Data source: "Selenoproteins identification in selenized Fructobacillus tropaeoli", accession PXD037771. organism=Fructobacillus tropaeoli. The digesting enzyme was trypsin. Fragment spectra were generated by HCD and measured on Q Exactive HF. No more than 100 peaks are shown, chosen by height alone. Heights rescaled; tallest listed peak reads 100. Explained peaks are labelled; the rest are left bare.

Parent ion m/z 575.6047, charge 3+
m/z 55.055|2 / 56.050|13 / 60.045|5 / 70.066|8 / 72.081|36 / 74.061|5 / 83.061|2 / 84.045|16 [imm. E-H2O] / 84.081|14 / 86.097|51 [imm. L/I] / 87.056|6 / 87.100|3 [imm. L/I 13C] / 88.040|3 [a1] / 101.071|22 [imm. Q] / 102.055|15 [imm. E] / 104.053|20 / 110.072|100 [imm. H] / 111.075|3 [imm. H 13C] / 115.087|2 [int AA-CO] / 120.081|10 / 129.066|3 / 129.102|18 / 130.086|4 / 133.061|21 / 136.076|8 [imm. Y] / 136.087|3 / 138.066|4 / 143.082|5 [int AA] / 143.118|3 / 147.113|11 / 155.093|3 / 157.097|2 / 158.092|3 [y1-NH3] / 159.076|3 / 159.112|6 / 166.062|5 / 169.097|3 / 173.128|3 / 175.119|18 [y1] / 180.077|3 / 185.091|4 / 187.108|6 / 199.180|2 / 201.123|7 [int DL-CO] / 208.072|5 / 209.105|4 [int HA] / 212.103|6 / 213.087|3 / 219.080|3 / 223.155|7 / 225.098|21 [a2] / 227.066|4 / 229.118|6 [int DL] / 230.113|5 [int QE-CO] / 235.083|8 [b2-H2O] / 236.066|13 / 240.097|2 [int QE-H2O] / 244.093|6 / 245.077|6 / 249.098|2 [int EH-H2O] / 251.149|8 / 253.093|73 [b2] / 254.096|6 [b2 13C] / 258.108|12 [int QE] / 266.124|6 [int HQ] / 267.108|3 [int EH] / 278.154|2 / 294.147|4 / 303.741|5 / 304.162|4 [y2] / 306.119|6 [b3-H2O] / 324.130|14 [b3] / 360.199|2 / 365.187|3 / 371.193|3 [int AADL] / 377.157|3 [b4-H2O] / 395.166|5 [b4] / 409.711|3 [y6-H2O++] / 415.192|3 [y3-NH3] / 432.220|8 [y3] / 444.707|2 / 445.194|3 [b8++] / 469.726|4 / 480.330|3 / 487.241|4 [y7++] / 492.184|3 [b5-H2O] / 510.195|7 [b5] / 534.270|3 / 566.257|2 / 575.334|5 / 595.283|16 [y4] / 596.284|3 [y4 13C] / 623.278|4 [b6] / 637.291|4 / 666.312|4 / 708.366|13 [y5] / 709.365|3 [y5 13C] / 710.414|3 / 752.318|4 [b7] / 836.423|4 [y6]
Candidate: DHAADLEHQLYQER
Posterior probability: 0.99
Modified residues: none
Calculated mass: 1723.7914 Da
Share of listed intensity explained: 61%
Cleavages seen: 12 of 13
Observed mass: 1723.792 Da
Order not fixed by the main ion series: D1-H2